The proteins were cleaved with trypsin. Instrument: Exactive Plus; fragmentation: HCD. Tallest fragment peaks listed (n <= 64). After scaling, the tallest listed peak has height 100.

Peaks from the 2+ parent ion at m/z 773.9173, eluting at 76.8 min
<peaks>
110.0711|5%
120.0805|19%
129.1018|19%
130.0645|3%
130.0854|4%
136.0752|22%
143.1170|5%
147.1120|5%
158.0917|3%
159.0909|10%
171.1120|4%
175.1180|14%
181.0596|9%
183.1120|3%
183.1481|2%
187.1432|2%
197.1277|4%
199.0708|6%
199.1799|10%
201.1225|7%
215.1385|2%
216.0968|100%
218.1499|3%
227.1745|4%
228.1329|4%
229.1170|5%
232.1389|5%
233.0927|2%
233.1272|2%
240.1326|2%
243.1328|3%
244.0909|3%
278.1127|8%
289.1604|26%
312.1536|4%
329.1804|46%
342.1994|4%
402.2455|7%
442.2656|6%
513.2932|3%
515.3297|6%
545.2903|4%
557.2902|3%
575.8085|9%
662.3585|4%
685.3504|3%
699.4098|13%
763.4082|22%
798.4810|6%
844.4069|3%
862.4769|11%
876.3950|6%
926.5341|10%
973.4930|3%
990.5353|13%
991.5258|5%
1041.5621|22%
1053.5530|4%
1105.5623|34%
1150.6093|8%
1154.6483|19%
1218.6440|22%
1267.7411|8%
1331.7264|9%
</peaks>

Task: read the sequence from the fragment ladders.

The precursor m/z of 773.9173 at charge 2+ translates to a neutral mass of 1545.820 Da.

Reading the y ions from the C-terminus, with water plus a proton (19.018) as the start:
y1 175.1180: +156.1002 = R
y2 232.1389: +57.0209 = G
y3 289.1604: +57.0215 = G
y4 402.2455: +113.0851 = L/I
y5 515.3297: +113.0842 = L/I
y6 662.3585: +147.0288 = M(+15.99)
y7 763.4082: +101.0497 = T
y8 862.4769: +99.0687 = V
y9 990.5353: +128.0584 = Q
y10 1105.5623: +115.0270 = D
y11 1218.6440: +113.0817 = L/I
y12 1331.7264: +113.0824 = L/I
Intact peptide (MH+) less the final y ion: 215.10 = maybe N + T, or Q + S; order not shown

We read the b series from the N-terminus, starting from a proton (1.007):
b2 216.0968: +215.0895 = maybe N + T, or Q + S; order not shown
b3 329.1804: +113.0836 = L/I
b4 442.2656: +113.0852 = L/I
b5 557.2902: +115.0246 = D
b6 685.3504: +128.0602 = Q

These singly charged ions give only part of the sequence: <215.0895>LLDQVTM[Oxidation]LLGGR. L is written for L/I.

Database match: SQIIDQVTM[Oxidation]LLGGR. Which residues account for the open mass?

- SQ: calculated 215.091, observed 215.0895
Whole peptide: calculated 1545.818 Da, measured 1545.820.

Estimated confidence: 99%
Identified fragments:
m/z 175.1180: y1 +R
m/z 232.1389: y2 +G
m/z 289.1604: y3 +G
m/z 402.2455: y4 +L
m/z 515.3297: y5 +L
m/z 662.3585: y6 +M[Oxidation]
m/z 763.4082: y7 +T
m/z 862.4769: y8 +V
m/z 990.5353: y9 +Q
m/z 1105.5623: y10 +D
m/z 1218.6440: y11 +I
m/z 1331.7264: y12 +I
m/z 216.0968: b2 +SQ
m/z 329.1804: b3 +I
m/z 442.2656: b4 +I
m/z 557.2902: b5 +D
m/z 685.3504: b6 +Q
m/z 158.0917: y1-17
m/z 699.4098: y7-64
m/z 798.4810: y8-64
m/z 926.5341: y9-64
m/z 1041.5621: y10-64
m/z 1154.6483: y11-64
m/z 199.0708: b2-17
m/z 312.1536: b3-17
m/z 143.1170: internal LG-28
m/z 171.1120: internal LG
m/z 183.1120: internal VT-18
m/z 199.1799: internal II-28
m/z 201.1225: internal VT
m/z 227.1745: internal II
m/z 228.1329: internal QV
m/z 229.1170: internal ID
m/z 244.0909: internal DQ
m/z 342.1994: internal IID